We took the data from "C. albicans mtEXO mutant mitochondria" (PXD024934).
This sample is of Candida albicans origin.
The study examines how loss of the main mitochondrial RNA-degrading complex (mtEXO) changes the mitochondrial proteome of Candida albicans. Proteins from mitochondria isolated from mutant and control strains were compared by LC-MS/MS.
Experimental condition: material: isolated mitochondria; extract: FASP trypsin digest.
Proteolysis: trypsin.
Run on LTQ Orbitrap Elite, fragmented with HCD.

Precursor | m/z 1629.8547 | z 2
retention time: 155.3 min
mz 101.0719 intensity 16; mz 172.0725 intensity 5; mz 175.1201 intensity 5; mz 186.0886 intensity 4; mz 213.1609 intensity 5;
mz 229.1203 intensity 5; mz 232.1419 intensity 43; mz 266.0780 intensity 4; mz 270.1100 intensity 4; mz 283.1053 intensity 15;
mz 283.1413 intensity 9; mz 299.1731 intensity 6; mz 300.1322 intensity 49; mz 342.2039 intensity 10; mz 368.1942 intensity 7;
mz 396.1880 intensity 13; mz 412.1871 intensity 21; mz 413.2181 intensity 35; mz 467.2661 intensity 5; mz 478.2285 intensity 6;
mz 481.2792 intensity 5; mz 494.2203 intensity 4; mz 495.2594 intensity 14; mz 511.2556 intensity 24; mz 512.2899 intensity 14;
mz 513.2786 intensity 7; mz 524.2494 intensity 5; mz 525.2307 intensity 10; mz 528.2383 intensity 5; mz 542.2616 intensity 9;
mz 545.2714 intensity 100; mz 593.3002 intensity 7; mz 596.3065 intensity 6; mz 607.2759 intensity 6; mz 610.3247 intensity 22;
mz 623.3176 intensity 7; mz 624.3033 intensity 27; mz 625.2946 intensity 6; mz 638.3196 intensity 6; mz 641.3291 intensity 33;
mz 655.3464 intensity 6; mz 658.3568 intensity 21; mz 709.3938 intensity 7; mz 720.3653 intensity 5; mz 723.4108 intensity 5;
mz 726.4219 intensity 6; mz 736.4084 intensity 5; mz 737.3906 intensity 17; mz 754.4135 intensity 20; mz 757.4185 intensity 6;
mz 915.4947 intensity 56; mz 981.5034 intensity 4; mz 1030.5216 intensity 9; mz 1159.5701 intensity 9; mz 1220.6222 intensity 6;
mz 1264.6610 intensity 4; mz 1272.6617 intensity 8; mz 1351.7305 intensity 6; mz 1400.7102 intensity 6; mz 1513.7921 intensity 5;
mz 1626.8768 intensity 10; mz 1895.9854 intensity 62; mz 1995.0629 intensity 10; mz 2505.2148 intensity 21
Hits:
1. NGQLVEIPANEVVPGDILQLEDGTVIPTDGR - very strong
Elemental formula: C141H232N38O50 | Calculated mass: 3257.6780 Da | Mass error: +5.2 ppm | Share of listed intensity explained: 82% | Neutral mass: 3257.695 Da
Ions assigned:
mz 101.0719 intensity 16 "Imm-Q"; mz 172.0725 intensity 5 "b(2)+"; mz 175.1201 intensity 5 "y(1)+"; mz 186.0886 intensity 4 "int(GQ)"; mz 213.1609 intensity 5 "int(LV)";
mz 229.1203 intensity 5 "int(VE)"; mz 232.1419 intensity 43 "y(2)+"; mz 266.0780 intensity 4 "unknown"; mz 270.1100 intensity 4 "int(PGD)"; mz 283.1053 intensity 15 "b(3)-NH3+";
mz 283.1413 intensity 9 "int(PAN)"; mz 299.1731 intensity 6 "int(GQL)"; mz 300.1322 intensity 49 "b(3)+"; mz 342.2039 intensity 10 "int(LVE)"; mz 368.1942 intensity 7 "unknown";
mz 396.1880 intensity 13 "b(4)-NH3+"; mz 412.1871 intensity 21 "int(PANE)"; mz 413.2181 intensity 35 "b(4)+"; mz 467.2661 intensity 5 "unknown"; mz 478.2285 intensity 6 "unknown";
mz 481.2792 intensity 5 "unknown"; mz 494.2203 intensity 4 "unknown"; mz 495.2594 intensity 14 "b(5)-NH3+"; mz 511.2556 intensity 24 "int(PANEV)"; mz 512.2899 intensity 14 "b(5)+";
mz 513.2786 intensity 7 "unknown"; mz 524.2494 intensity 5 "unknown"; mz 525.2307 intensity 10 "unknown"; mz 528.2383 intensity 5 "unknown"; mz 542.2616 intensity 9 "unknown";
mz 545.2714 intensity 100 "y(5)+"; mz 593.3002 intensity 7 "unknown"; mz 596.3065 intensity 6 "unknown"; mz 607.2759 intensity 6 "unknown"; mz 610.3247 intensity 22 "int(PANEVV)";
mz 623.3176 intensity 7 "b(6)-H2O+"; mz 624.3033 intensity 27 "b(6)-NH3+"; mz 625.2946 intensity 6 "unknown"; mz 638.3196 intensity 6 "unknown"; mz 641.3291 intensity 33 "b(6)+";
mz 655.3464 intensity 6 "unknown"; mz 658.3568 intensity 21 "y(6)+"; mz 709.3938 intensity 7 "unknown"; mz 720.3653 intensity 5 "unknown"; mz 723.4108 intensity 5 "unknown";
mz 726.4219 intensity 6 "a(7)+"; mz 736.4084 intensity 5 "b(7)-H2O+"; mz 737.3906 intensity 17 "b(7)-NH3+"; mz 754.4135 intensity 20 "b(7)+"; mz 757.4185 intensity 6 "y(7)+";
mz 915.4947 intensity 56 "y(9)+"; mz 981.5034 intensity 4 "unknown"; mz 1030.5216 intensity 9 "y(10)+"; mz 1159.5701 intensity 9 "y(11)+"; mz 1220.6222 intensity 6 "unknown";
mz 1264.6610 intensity 4 "b(12)+"; mz 1272.6617 intensity 8 "y(12)+"; mz 1351.7305 intensity 6 "unknown"; mz 1400.7102 intensity 6 "y(13)+"; mz 1513.7921 intensity 5 "y(14)+";
mz 1626.8768 intensity 10 "y(15)+"; mz 1895.9854 intensity 62 "y(18)+"; mz 1995.0629 intensity 10 "y(19)+"; mz 2505.2148 intensity 21 "unknown"